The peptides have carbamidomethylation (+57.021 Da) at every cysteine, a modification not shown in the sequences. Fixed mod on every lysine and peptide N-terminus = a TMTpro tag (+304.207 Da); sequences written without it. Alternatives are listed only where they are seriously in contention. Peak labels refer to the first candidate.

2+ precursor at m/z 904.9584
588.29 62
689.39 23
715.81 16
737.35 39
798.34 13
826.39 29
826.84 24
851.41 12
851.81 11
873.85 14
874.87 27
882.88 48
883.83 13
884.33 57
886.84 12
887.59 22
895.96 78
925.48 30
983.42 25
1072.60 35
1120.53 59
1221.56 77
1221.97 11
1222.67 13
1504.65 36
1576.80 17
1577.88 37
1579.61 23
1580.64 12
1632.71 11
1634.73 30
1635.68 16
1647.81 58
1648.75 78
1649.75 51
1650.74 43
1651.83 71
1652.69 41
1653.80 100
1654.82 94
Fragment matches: y7 = 737.35; y8 +F = 884.33; y9 +V = 983.42; y10 +H = 1120.53; y11 +T = 1221.56; b3 +PGE = 588.29; b4 +T = 689.39; b5 +H = 826.39; b6 +V = 925.48; b7 +F = 1072.60; b13 = 1634.73; a5 = 798.34; p-H2O^2 = 895.96; b13 M+1 = 1635.68
Leading candidate: PGETHVFSTSTGER
Estimated confidence: probable, 90%
Modifications: only the fixed ones | Calculated mass: 1807.9025 Da | Mass error: -0.2 ppm | Bond coverage: 6 of 13 | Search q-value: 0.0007 | Neutral mass: 1807.902 Da

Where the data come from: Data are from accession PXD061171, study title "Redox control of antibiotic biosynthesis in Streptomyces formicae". Derived from Streptomyces formicae. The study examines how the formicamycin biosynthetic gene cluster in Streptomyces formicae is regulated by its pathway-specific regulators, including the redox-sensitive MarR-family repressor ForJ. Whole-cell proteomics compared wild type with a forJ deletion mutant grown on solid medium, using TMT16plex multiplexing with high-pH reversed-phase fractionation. Sample conditions: material: whole-cell biomass; medium: SFM agar; time: 5 days growth. Digestion was done with trypsin. MS instrument: Orbitrap Eclipse | fragmentation: CID. The fragment scans are low resolution (about ±0.5 m/z).